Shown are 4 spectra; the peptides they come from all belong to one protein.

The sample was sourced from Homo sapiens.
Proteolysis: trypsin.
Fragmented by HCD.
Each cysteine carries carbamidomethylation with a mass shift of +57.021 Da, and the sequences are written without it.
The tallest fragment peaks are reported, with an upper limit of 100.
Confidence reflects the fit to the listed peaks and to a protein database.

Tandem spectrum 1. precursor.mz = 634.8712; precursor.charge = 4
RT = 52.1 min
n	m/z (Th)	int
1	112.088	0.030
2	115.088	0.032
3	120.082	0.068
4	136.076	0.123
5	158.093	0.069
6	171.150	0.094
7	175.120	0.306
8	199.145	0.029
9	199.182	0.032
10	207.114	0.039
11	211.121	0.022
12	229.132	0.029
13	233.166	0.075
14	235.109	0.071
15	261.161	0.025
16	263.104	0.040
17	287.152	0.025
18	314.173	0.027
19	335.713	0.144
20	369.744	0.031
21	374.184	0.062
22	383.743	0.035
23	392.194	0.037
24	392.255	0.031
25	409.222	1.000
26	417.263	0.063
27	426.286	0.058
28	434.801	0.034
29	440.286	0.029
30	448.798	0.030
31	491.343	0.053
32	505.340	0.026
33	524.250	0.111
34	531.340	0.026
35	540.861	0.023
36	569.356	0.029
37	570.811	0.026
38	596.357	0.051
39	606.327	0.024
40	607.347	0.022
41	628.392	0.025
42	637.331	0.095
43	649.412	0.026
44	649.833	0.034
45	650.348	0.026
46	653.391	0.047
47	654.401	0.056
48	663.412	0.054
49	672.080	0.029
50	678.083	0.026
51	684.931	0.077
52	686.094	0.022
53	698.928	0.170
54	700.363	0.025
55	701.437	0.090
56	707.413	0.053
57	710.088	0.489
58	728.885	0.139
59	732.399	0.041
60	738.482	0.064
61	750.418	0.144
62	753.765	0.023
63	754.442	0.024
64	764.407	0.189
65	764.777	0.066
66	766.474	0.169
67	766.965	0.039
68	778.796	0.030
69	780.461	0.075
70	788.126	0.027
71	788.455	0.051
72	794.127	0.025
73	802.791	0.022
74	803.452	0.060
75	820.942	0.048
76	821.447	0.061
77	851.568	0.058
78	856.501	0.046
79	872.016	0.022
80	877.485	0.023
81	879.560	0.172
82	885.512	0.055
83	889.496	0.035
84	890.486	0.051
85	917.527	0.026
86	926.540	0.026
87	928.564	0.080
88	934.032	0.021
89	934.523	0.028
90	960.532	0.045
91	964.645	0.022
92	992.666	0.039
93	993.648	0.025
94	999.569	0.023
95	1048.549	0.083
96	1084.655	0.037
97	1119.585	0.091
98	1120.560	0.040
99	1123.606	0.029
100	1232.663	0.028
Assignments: 175.120 y1, 409.222 y3, 524.250 y4, 637.331 y5, 750.418 y6, 570.811 y9^2, 606.327 y10^2, 728.885 y13^2, 764.407 y14^2, 820.942 y15^2, 877.485 y16^2, 934.032 y17^2, 707.413 y19^3, 261.161 b2, 417.263 b3, 335.713 b5^2, 392.255 b6^2, 448.798 b7^2, 505.340 b8^2, 540.861 b9^2, 663.412 b12^2, 698.928 b13^2, 780.461 b14^2, 596.357 b16^3, 710.088 b19^3, 788.126 b21^3, 158.093 y1-17, 229.132 y2-17, 392.194 y3-17, 732.399 y6-18, 889.496 y7-17, 960.532 y8-17, 1123.606 y9-17, 653.391 b5-17, 766.474 b6-17, 383.743 b6-17^2, 879.560 b7-17, 440.286 b7-17^2, 654.401 b12-18^2, 885.512 b16-17^2, 233.166 a2, 207.114 int. AY-28, 235.109 int. AY, 112.088 immonium R-17, 120.082 immonium F, 136.076 immonium Y, 788.455 b21^3 M+1, 821.447 y15^2 M+1
Match: LFRPRLIIAGTSAYARLIDYAR
Assignment confidence: 0.99

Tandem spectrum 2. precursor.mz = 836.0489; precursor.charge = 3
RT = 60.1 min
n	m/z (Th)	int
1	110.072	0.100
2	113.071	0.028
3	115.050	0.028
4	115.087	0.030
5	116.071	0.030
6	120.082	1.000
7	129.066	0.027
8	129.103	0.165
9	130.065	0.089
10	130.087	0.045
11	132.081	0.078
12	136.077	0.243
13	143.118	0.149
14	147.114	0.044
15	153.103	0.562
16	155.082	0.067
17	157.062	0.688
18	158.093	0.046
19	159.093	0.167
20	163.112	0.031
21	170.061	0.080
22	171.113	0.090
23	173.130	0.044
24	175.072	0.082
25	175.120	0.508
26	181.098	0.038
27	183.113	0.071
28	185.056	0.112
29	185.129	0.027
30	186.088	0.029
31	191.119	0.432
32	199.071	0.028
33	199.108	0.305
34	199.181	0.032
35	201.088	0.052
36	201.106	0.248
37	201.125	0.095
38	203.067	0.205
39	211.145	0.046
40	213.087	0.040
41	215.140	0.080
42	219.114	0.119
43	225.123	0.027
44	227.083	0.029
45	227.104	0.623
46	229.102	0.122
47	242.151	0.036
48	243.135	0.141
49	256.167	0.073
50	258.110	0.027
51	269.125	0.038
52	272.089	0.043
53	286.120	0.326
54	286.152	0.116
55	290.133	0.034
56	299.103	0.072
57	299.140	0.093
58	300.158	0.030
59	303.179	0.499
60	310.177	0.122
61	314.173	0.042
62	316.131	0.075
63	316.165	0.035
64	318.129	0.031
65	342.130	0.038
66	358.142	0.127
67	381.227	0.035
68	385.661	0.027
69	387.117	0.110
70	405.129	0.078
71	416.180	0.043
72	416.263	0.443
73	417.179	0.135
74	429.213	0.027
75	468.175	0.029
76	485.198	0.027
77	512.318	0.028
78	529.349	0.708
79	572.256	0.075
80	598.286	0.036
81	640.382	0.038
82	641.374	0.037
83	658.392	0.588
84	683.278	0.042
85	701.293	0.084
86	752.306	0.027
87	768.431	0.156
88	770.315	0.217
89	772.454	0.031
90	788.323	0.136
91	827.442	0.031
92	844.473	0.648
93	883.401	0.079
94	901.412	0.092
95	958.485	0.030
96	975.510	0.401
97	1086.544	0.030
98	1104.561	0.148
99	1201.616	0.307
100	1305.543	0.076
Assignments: 175.120 y1, 303.179 y2, 416.263 y3, 529.349 y4, 658.392 y5, 844.473 y6, 975.510 y7, 1104.561 y8, 1201.616 y9, 286.120 b2, 572.256 b5, 701.293 b6, 788.323 b7, 901.412 b8, 1305.543 b12, 158.093 y1-17, 286.152 y2-17, 512.318 y4-17, 640.382 y5-18, 641.374 y5-17, 827.442 y6-17, 958.485 y7-17, 1086.544 y8-18, 683.278 b6-18, 770.315 b7-18, 883.401 b8-18, 173.130 int. SL-28, 175.072 int. SD-28, 183.113 int. SL-18, 185.056 int. SD-18, 186.088 int. GQ, 199.108 int. PE-28, 201.125 int. SL, 203.067 int. SD, 213.087 int. DP, 215.140 int. EL-28, 225.123 int. EL-18, 227.104 int. PE, 242.151 int. LQ, 243.135 int. EL, 258.110 int. QE, 290.133 int. MW-28, 316.131 int. WE, 318.129 int. MW, 342.130 int. DPE, 405.129 int. SDSD, 416.180 int. TGQE, 429.213 int. WEL, 159.093 immonium W
Match: (ac)-GWTGQESLSDSDPEMWELLQR
Assignment confidence: 0.99

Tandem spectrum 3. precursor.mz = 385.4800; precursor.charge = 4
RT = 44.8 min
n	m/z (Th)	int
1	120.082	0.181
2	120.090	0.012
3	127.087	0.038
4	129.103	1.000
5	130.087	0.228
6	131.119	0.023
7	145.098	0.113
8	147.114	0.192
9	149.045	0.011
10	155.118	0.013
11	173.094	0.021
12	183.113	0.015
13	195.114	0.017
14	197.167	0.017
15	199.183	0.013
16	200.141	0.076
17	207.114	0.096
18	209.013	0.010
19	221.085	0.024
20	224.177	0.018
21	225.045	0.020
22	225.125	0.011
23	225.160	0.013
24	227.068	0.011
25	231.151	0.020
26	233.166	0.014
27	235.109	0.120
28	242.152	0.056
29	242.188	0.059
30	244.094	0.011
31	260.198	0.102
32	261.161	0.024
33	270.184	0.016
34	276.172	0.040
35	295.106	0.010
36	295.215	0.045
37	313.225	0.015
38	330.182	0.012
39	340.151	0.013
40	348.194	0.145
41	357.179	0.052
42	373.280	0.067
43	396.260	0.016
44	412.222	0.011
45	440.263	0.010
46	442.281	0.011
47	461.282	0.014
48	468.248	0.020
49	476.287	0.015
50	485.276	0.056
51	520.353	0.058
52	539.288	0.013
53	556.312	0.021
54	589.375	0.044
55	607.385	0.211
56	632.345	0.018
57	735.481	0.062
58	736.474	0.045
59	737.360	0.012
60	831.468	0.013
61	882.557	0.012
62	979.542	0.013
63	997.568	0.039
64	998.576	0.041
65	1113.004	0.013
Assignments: 147.114 y1, 260.198 y2, 373.280 y3, 520.353 y4, 607.385 y5, 735.481 y6, 882.557 y7, 997.568 y8, 173.094 b2, 129.103 y1-18, 130.087 y1-17, 242.188 y2-18, 589.375 y5-18, 396.260 b4-18, 145.098 a2, 313.225 int. AKL, 330.182 int. SFL-18, 348.194 int. SFL, 357.179 int. LQD, 461.282 int. SFLL, 476.287 int. KSFL, 485.276 int. KLQD, 120.082 immonium F, 998.576 y8 M+1
Match: TAKLQDFKSFLLK
Assignment confidence: 0.99

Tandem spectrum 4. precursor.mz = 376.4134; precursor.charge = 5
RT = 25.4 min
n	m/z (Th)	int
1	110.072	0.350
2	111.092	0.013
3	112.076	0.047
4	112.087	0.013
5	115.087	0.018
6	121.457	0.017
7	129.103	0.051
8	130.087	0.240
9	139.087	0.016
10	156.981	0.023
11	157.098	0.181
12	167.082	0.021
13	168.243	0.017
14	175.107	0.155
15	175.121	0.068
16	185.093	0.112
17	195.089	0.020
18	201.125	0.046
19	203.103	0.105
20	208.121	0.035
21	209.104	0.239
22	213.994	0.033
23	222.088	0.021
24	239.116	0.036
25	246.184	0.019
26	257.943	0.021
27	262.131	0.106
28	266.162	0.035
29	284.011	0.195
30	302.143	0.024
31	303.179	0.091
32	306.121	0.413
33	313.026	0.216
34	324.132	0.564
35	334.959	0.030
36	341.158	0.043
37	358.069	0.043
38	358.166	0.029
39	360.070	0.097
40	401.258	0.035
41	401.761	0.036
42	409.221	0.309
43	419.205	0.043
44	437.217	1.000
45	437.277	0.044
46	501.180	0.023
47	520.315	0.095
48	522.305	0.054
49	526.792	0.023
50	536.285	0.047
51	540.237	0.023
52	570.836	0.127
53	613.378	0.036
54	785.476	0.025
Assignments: 175.121 y1, 303.179 y3, 401.258 y7^2, 520.315 y9^2, 570.836 y10^2, 209.104 b2, 324.132 b3, 437.217 b4, 536.285 b5, 306.121 b3-18, 419.205 b4-18, 409.221 a4, 175.107 int. TT-28, 185.093 int. TT-18, 201.125 int. VT, 203.103 int. TT, 239.116 int. TH, 266.162 int. HK, 110.072 immonium H, 112.087 immonium R-17, 401.761 y7^2 M+1
Match: HADIVTTTTHKTLRGAR
Assignment confidence: 0.99

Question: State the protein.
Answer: Serine hydroxymethyltransferase, mitochondrial (SHMT2, P34897).

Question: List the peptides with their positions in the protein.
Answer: GWTGQESLSDSDPEMWELLQR (42-62), LFRPRLIIAGTSAYARLIDYAR (215-236), HADIVTTTTHKTLRGAR (270-286), TAKLQDFKSFLLK (462-474).

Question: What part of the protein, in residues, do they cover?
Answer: Coverage: 73 of 504 residues, 14%.